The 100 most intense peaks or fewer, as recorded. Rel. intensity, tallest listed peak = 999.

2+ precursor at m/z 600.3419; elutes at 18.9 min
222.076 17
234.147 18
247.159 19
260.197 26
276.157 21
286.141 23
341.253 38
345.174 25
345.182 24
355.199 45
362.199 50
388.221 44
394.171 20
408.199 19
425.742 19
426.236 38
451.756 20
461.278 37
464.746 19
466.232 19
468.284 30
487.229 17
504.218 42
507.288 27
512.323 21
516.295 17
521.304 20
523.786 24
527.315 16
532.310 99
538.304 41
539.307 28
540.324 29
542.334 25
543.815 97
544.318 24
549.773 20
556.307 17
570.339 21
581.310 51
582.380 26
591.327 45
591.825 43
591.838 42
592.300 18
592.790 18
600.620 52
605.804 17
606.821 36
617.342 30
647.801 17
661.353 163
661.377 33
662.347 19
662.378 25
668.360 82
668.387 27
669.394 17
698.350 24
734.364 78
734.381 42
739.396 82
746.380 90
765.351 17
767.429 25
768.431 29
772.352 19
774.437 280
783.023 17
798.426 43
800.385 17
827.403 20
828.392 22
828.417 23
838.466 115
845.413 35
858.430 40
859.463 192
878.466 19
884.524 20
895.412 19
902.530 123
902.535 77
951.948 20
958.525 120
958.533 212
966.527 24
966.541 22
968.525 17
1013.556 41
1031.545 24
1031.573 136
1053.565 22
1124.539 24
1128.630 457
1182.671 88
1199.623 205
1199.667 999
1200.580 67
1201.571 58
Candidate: APEKIEAVQSK [almost certain]
Modified residues: none
Molecular formula: C52H90N14O18
Monoisotopic mass: 1198.6558 Da
Precursor mass error: +11.2 ppm
Backbone bonds with an ion: 10 of 10
Measured neutral mass: 1198.669 Da
Termini: one end was not made by the enzyme
Order not shown by the fragments: none
Fragment annotation: y2 at 234.147; y3-NH3 at 345.174; internal PEK at 355.199; y3 at 362.199; b4 at 426.236; y4 at 461.278; internal PEKI at 468.284; y9-H2O++ at 507.288; y9++ at 516.295; b5-H2O at 521.304; y5 at 532.310; y10-NH3++ at 556.307; p-H2O++ at 591.327; p-H2O++ 13C at 591.825; y6 at 661.353; b6 at 668.360; b7 at 739.396; y7 at 774.437; b8 at 838.466; y8-H2O at 884.524; y8 at 902.530; b9 at 966.527; y9-H2O at 1013.556; y9 at 1031.573; b10 at 1053.565; y10 at 1128.630; p at 1199.667

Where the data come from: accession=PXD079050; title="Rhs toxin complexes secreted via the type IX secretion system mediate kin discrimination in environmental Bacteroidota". Organism: Chryseobacterium nematophagum. Experimental condition: material: culture supernatant (secreted proteins); time: overnight culture; extract: TCA precipitation. enzyme=trypsin. Measurements were performed with timsTOF HT as the instrument.